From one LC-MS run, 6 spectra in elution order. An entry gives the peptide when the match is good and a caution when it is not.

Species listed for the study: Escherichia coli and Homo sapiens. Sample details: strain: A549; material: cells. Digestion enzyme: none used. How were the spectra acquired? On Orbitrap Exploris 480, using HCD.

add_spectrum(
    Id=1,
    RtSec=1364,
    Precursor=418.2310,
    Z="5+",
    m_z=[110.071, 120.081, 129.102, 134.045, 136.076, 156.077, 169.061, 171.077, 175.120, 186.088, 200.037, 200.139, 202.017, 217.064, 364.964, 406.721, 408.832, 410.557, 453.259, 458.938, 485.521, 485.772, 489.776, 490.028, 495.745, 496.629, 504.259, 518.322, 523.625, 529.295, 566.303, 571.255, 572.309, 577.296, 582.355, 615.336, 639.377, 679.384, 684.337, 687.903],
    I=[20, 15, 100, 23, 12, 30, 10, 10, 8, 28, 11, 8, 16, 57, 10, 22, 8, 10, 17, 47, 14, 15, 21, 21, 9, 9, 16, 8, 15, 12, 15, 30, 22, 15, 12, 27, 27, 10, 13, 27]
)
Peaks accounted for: y1 = 156.077, y7++ = 406.721, y11++ = 615.336, y11+++ = 410.557, y12++ = 679.384, y12+++ = 453.259, y14+++ = 529.295, y15+++ = 572.309, y5-NH3 = 566.303, immonium H = 110.071
Likeliest peptide: MKIEEVKSTTKTQRIASH, probability 90%
Matched intensity: 23%
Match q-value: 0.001
Source protein: RuvB-like 1 (RUVBL1, Q9Y265)
Residues: 1-18
Taxon: Homo sapiens

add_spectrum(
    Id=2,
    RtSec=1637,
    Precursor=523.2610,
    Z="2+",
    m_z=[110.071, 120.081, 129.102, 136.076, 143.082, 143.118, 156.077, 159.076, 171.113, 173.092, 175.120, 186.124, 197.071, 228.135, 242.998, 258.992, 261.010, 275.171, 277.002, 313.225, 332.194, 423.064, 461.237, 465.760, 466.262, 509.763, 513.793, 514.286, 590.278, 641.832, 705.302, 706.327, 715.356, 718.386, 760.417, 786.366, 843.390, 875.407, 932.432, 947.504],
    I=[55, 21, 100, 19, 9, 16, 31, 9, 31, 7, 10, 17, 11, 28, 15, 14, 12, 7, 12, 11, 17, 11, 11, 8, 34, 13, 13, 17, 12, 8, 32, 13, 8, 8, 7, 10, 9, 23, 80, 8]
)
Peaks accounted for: y3 = 275.171, y4 = 332.194, y5 = 461.237, y6 = 590.278, y7 = 705.302, y9 = 875.407, y10 = 932.432, b2 = 171.113, b3 = 228.135, a2 = 143.118
Likeliest peptide: IGGLDEEGKGA, probability 99%
Matched intensity: 33%
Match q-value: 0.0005
Source protein: Proteasome subunit beta type-1 (PSMB1, P20618)
Residues: 138-148
Taxon: Homo sapiens

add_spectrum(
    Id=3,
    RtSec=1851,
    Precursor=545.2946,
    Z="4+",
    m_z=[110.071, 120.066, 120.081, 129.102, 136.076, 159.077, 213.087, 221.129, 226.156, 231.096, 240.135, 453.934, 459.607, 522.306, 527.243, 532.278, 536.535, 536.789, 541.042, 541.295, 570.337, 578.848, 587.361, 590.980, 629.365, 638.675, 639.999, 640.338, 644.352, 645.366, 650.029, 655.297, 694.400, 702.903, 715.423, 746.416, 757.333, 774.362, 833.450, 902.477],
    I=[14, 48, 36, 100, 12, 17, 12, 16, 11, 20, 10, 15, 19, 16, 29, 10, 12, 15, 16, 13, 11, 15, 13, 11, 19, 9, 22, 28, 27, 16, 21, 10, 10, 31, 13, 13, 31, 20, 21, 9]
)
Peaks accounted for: y1 = 120.066, y7 = 774.362, b2++ = 129.102, b9++ = 522.306, b10++ = 578.848, b11++ = 629.365, b12++ = 702.903, b17+++ = 644.352, y2-NH3 = 231.096, y7-NH3 = 757.333, b10-NH3++ = 570.337, b12-NH3++ = 694.400, prec-NH3++++ = 541.042, int GT = 159.077, int PK = 226.156, int PKEGD = 527.243, immonium F = 120.081, prec-NH3++++ M+1 = 541.295
Likeliest peptide: KKGWKEGTKITFPKEGDQT, probability 90%
Matched intensity: 60%
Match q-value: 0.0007
Source protein: DnaJ homolog subfamily B member 1 (DNAJB1, P25685)
Residues: 209-227
Taxon: Homo sapiens

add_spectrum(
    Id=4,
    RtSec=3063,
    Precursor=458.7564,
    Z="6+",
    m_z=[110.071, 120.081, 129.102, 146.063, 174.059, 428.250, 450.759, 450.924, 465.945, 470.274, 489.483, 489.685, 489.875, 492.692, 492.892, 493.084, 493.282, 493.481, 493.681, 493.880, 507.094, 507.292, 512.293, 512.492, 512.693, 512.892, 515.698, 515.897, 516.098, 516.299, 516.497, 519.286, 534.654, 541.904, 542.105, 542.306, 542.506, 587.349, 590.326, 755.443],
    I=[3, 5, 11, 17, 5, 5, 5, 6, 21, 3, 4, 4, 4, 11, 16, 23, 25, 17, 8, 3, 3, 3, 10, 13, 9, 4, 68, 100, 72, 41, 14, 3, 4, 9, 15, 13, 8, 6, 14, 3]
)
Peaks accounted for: y5 = 587.349, y7 = 755.443, y11+++ = 428.250, y12+++ = 465.945, b1 = 174.059, a1 = 146.063, immonium H = 110.071
Likeliest peptide: [Acetyl]-MDMKRRIHLELRNRTPAAVREL, probability 60%

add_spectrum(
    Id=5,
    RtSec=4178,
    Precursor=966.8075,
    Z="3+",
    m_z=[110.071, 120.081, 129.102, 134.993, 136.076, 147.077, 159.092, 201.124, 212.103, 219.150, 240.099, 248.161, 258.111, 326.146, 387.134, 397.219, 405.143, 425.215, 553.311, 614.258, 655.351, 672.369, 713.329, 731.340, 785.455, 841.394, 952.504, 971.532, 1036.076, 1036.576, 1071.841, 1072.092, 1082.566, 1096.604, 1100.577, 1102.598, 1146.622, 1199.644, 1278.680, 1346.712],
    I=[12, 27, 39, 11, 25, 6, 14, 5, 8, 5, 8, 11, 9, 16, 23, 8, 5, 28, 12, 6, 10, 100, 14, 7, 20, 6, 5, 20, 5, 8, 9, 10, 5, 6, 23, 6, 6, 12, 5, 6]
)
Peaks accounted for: y2 = 248.161, y6 = 672.369, y7 = 785.455, y8 = 971.532, y9 = 1100.577, y10 = 1199.644, y11 = 1346.712, b2 = 258.111, b3 = 405.143, b6 = 731.340, y9-H2O = 1082.566, b2-H2O = 240.099, b3-H2O = 387.134, b5-H2O = 614.258, b6-H2O = 713.329, b7-H2O = 841.394, int PN = 212.103, int PNN = 326.146, int PNNV = 425.215, int PNNVK = 553.311, immonium F = 120.081, immonium Y = 136.076, immonium W = 159.092
Likeliest peptide: EQM[Oxidation]LNVQNKNSSYFVEWIPNNVKT, probability 90%
Matched intensity: 72%
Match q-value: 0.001

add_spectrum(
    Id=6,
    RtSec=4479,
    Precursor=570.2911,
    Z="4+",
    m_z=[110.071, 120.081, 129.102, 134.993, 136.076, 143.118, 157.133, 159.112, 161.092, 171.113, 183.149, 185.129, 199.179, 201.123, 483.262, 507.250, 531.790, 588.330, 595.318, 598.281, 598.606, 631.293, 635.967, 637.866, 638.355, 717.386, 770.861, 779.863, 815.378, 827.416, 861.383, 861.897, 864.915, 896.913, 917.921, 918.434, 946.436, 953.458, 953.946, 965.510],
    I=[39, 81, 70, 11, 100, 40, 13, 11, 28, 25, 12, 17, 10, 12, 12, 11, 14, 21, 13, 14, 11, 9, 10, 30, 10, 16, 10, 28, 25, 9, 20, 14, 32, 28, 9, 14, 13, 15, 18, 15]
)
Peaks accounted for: b13++ = 815.378, b14++ = 896.913, b14+++ = 598.281, b15++ = 953.458, b15+++ = 635.967, y2-H2O = 171.113, immonium H = 110.071, immonium F = 120.081, immonium Y = 136.076
Likeliest peptide: AFFHLQDYDQARHYLLAAV, probability 60%